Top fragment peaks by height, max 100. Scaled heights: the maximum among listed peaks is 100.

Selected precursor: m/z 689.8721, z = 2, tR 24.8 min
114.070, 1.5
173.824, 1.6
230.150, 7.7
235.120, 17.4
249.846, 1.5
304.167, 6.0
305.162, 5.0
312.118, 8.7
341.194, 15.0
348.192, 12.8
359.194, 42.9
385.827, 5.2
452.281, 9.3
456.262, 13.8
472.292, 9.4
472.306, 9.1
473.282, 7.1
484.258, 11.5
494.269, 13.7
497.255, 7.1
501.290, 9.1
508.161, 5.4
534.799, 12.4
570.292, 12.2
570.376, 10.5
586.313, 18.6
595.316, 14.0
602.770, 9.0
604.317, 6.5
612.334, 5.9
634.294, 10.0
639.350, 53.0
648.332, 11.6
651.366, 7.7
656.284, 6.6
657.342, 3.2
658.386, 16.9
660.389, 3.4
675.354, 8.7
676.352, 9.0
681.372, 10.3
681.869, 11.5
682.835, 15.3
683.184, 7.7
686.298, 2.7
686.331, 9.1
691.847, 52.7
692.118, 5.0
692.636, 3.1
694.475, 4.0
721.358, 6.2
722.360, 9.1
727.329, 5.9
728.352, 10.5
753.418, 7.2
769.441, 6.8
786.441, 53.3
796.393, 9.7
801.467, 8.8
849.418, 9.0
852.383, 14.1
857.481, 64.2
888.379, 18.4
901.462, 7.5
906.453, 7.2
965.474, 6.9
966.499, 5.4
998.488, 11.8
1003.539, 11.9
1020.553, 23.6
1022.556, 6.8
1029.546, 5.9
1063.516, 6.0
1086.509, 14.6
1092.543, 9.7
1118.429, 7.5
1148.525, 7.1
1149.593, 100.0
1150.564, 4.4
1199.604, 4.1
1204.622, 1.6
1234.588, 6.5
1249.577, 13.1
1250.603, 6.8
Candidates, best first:
* TKEYAQQIELR [very strong, 99%]
Modifications: none
Monoisotopic mass: 1377.7252 Da
Precursor error: +3.2 ppm
Matched intensity: 37%
Cleavages seen: 8 of 10
From protein: Uncharacterized protein (EDS130_LOCUS17898, A0A814LA63)
Location: 1030-1040
Order taken from the database: I8-L10
Assignments:
| m/z | ion |
|---|---|
| 658.386 | y5 |
| 786.441 | y6 |
| 857.481 | y7 |
| 1020.553 | y8 |
| 1149.593 | y9 |
| 639.350 | y10++ |
| 230.150 | b2 |
| 359.194 | b3 |
| 721.358 | b6 |
| 849.418 | b7 |
| 1204.622 | b10 |
| 1003.539 | y8-NH3 |

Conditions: Origin (species): Adineta vaga. Sample conditions: material: whole animal soluble protein extract. Protein cleavage by trypsin. Instrument = timsTOF Pro.